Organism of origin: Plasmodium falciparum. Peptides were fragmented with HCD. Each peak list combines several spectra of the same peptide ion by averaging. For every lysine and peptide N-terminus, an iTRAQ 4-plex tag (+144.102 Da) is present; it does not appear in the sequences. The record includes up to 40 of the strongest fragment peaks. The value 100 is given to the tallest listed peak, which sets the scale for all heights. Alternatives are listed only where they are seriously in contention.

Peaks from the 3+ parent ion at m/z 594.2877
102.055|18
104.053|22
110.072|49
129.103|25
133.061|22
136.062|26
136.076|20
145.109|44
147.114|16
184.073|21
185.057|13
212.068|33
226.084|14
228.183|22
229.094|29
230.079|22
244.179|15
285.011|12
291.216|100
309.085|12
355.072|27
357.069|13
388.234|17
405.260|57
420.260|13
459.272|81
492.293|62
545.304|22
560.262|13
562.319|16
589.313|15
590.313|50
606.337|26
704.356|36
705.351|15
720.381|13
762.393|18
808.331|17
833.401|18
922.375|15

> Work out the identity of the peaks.
imm(E) at 102.055; imm(M) at 104.053; intact tag at 145.109; int. NN at 229.094; b(1) at 244.179; y(1) at 291.216; y(2)-NH3 at 388.234; y(2) at 405.260; b(3) at 459.272; y(3) at 492.293; a(4) at 562.319; y(4)-NH3 at 589.313; b(4) at 590.313; y(4) at 606.337; b(5) at 704.356; b(5) iso1 at 705.351; y(5) at 720.381; b(6) at 833.401

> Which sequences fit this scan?
VTNMNENNNNSNK
Reliability: almost certain

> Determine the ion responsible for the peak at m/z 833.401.
The ion observed at m/z 833.401 is b(6). It represents the first 6 residues (VTNMNE), charge 1+.